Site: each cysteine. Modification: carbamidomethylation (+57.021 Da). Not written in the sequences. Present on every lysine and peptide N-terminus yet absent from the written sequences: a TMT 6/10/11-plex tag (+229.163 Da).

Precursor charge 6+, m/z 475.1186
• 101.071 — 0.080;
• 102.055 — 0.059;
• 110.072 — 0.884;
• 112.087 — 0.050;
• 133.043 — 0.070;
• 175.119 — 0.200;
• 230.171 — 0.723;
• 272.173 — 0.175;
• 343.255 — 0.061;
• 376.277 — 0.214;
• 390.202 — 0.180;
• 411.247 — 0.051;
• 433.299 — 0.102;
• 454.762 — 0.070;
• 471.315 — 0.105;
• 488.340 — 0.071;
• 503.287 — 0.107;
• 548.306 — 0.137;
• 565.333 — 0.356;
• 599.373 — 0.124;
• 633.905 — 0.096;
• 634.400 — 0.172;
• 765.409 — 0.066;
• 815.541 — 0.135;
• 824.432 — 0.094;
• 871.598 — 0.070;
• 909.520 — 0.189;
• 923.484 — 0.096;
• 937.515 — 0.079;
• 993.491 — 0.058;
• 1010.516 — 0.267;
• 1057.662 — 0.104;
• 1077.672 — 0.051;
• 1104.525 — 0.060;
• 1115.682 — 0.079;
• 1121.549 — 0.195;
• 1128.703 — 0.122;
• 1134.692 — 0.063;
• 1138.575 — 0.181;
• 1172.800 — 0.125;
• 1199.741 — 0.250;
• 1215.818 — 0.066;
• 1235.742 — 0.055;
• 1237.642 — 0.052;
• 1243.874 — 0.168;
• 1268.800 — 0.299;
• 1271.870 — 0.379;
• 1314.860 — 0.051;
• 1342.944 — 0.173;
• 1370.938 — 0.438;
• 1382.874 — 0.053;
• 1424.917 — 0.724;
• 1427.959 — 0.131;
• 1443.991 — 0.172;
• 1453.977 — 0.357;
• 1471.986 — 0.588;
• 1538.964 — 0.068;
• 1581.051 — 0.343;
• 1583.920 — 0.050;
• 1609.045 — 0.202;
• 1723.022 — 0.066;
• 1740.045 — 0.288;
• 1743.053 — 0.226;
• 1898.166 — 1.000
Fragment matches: 175.119 [y1 +R] | 272.173 [y2 +P] | 565.333 [y4 +HR] | 765.409 [y6 +AE] | 923.484 [y8 +GT] | 1010.516 [y9 +S] | 1138.575 [y10 +Q] | 1237.642 [y11 +V] | 343.255 [b1 +I] | 815.541 [b3 +KD] | 1172.800 [b4 +K] | 1271.870 [b5 +V] | 1370.938 [b6 +V] | 1471.986 [b7 +T] | 1609.045 [b8 +H] | 411.247 [y3-17] | 548.306 [y4-17] | 993.491 [y9-17] | 1121.549 [y10-17] | 1453.977 [b7-18] | 1243.874 [a5] | 1342.944 [a6] | 1443.991 [a7] | 1581.051 [a8] | 101.071 [immonium Q] | 102.055 [immonium E] | 110.072 [immonium H] | 112.087 [immonium R-17] | 230.171 [tag ion]
Best candidate: IKDKVVTHVQSGTAEHRPR
Conf.: 99%
Competing matches: -
Molecular formula: C116[13C]12H216N35[15N]3O34
Calculated monoisotopic mass: 2844.6655 Da
Source protein: Protein TANC1 (TANC1, Q9C0D5)
Neutral mass: 2844.668 Da

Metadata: The material is from Homo sapiens. Sample details: strain: iPSC line with NKX2-1 GFP and SFTPC tdTomato reporters; material: iPSC-derived alveolar epithelial type 2 cells; genotype: doxycycline-inducible KRAS G12D in AAVS1; extract: whole proteome; tmt mix: doxycycline vs vehicle. Enzyme: trypsin. Data acquired on Q Exactive HF-X. The software merged each recognised isotope cluster into one peak at charge 1.